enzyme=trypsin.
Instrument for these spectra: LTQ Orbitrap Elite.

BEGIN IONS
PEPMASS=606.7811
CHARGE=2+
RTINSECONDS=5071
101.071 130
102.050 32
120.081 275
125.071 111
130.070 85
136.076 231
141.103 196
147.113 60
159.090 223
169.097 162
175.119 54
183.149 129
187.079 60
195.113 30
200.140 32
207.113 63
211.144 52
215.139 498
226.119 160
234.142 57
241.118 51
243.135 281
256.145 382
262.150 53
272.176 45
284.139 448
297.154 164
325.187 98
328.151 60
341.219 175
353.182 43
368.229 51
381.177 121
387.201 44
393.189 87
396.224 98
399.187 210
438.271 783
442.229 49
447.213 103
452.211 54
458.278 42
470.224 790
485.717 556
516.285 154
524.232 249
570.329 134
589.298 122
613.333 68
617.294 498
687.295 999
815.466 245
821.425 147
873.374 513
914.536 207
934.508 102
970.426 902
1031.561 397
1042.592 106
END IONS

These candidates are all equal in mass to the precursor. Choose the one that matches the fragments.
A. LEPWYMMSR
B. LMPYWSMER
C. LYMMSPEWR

Candidate A, LEPWYMMSR.

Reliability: 0.99
Ion assignments:
y1+: 175.119
y2+: 262.150
y3+: 393.189
y4+: 524.232
y5+: 687.295
y6+: 873.374
y7+: 970.426
y7++: 485.717
b2+: 243.135
a2+: 215.139
imm. Y: 136.076
imm. W: 159.090